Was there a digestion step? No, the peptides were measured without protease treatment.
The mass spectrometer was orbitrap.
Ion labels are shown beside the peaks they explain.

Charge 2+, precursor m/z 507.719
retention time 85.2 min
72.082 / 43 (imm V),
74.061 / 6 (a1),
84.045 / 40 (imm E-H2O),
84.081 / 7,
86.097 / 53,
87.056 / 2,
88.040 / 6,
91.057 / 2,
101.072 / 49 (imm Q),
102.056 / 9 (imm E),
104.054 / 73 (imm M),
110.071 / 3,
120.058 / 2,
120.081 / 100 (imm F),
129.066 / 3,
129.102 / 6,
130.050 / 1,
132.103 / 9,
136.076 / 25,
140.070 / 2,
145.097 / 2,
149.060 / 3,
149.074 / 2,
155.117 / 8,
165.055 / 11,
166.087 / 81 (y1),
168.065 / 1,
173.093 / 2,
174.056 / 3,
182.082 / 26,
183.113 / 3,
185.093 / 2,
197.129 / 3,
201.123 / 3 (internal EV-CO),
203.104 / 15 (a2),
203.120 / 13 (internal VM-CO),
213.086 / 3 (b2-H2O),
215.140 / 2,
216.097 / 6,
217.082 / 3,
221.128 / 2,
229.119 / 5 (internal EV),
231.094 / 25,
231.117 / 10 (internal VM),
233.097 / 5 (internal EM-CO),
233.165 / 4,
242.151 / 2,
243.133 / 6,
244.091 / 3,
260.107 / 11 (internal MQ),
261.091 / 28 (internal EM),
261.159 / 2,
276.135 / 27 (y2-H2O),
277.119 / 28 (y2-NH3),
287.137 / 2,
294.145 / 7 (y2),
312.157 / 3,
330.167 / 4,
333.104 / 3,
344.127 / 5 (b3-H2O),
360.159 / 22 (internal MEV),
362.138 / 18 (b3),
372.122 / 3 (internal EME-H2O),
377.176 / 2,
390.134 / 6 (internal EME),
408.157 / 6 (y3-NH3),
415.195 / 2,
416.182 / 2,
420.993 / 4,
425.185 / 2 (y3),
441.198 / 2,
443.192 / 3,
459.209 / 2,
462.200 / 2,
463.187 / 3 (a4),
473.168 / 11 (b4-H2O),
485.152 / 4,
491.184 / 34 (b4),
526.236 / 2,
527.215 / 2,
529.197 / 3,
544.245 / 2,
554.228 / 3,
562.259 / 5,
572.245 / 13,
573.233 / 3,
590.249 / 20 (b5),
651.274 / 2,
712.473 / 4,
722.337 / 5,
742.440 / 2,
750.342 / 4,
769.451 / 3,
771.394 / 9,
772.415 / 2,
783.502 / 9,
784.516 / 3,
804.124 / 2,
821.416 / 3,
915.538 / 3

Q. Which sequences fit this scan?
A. TEMEVMQF
Conf.: 0.99